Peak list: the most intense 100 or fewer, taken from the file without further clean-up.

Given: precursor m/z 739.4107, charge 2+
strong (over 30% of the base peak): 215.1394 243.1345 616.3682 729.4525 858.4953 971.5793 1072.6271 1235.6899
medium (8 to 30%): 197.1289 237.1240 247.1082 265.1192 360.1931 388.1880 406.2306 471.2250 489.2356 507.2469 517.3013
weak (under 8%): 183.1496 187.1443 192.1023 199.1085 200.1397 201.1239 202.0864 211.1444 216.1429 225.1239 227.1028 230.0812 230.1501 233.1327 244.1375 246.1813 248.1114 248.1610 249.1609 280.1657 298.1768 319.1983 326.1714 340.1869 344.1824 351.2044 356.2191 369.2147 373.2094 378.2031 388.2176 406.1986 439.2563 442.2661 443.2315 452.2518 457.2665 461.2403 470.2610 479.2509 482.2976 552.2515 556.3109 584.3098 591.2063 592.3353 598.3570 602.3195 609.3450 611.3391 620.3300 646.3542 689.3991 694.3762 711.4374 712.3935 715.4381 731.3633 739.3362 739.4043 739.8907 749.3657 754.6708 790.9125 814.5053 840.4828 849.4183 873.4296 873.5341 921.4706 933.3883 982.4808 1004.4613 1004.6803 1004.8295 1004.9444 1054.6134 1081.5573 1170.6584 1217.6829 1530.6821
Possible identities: {"EIYTIEIPISATK": "99%"}
Modifications: none; Error: -0.5 ppm; Share of listed intensity explained: 82%; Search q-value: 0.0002; From protein: DNA mismatch repair protein MSH6 (MSH6, Q03834)
Marked peaks: int(IP-CO) (183.15), int(IS) (201.12), int(IP) (211.14), a2 (215.14), a2 isotope (216.14), b2-H2O (225.12), y2-H2O (230.15), int(YT-CO) (237.12), b2 (243.13), b2 isotope (244.14), int(YT-H2O) (247.11), int(YT-H2O) isotope (248.11), y2 (248.16), int(YT) (265.12), int(PIS-H2O) (280.17), int(PIS) (298.18), y3 (319.20), int(TIE-H2O) (326.17), int(EIP) (340.19), int(TIE) (344.18), int(IEI) (356.22), int(PISA) (369.21), int(ISAT) (373.21), a3 (378.20), b3-H2O (388.19), y4-H2O (388.22), b3 (406.20), y4 (406.23), int(TIEI) (457.27), int(PISAT) (470.26), a4 (479.25), b4-H2O (489.24), b4 (507.25), a5 (592.34), y6-H2O (598.36), b5-H2O (602.32), y11-H2O^2 (609.35), y6 (616.37), b5 (620.33), y7-H2O (711.44), y7 (729.45), b6-H2O (731.36), y8-H2O (840.48), y8 (858.50), y9 (971.58), y10-H2O (1054.61), y10 (1072.63), y11-H2O (1217.68), y11 (1235.69)

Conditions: Sample organism: Saccharomyces cerevisiae. Sample conditions: material: affinity pull-down eluate. The digesting enzyme was trypsin. The measurements were made on Orbitrap Fusion Lumos. Charge deconvolution was applied to those fragments whose charge was readable.